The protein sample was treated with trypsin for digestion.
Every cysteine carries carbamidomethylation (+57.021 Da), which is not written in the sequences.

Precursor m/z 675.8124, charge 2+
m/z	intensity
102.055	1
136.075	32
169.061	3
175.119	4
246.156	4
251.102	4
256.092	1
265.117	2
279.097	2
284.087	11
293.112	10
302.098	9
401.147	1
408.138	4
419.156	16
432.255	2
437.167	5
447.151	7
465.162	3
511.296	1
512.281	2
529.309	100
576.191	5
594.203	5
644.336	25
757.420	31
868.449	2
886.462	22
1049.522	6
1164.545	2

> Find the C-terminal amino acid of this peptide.
Arginine, written R.

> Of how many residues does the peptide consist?
The peptide is 12 residues long.

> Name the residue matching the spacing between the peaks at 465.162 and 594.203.
The gap comes to 129.041. The residue that fits is glutamate (E), residue mass 129.043.

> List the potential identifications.
EGDYEIDPSVAR
Match confidence: 99%

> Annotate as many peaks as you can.
529.309: y5; 136.075: imm(Y); 757.420: y7; 644.336: y6; 886.462: y8; 284.087: b3-H2O; 293.112: internal-YE; 302.098: b3; 447.151: b4-H2O; 1049.522: y9; 576.191: b5-H2O; 594.203: b5; 437.167: a4; 251.102: internal-DY-CO; 175.119: y1; 246.156: y2; 408.138: internal-DYE; 465.162: b4; 169.061: b2-H2O; 868.449: y8-H2O; 265.117: internal-YE-CO; 512.281: y5-NH3; 1164.545: y10; 279.097: internal-DY; 432.255: y4; 102.055: a1; 511.296: y5-H2O

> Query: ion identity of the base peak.
m/z 529.309, ion y5, the last 5 residues (PSVAR), charge 1+.

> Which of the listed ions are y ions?
y1, y2, y4, y5, y6, y7, y8, y9 and y10.